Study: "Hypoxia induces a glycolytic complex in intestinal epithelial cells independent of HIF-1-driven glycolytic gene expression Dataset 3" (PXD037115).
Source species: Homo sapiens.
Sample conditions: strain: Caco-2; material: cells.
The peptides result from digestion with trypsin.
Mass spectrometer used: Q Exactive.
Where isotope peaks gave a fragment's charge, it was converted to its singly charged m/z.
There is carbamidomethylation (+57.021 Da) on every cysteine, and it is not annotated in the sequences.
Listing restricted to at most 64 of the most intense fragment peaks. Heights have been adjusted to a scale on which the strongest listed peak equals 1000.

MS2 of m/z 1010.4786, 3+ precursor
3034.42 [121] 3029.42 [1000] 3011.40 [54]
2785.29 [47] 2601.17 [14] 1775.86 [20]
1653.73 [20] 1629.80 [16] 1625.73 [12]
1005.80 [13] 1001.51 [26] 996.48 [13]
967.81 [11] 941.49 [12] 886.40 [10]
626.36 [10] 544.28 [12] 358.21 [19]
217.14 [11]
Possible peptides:
1. MLLADQGQSWKEEVVTVETWQEGSLK + a calcium ion in place of two protons (+37.947 Da) (site open), weak, 40%
Fragment ions:
3034.42 [121](unknown) 3029.42 [1000](parent+) 3011.40 [54](unknown)
2785.29 [47](y(24)+) 2601.17 [14](y(22)+) 1775.86 [20](unknown)
1653.73 [20](unknown) 1629.80 [16](unknown) 1625.73 [12](y(14)-NH3+)
1005.80 [13](unknown) 1001.51 [26](unknown) 996.48 [13](unknown)
967.81 [11](unknown) 941.49 [12](unknown) 886.40 [10](y(15)++)
626.36 [10](unknown) 544.28 [12](b(5)+) 358.21 [19](b(3)+)
217.14 [11](a(2)+)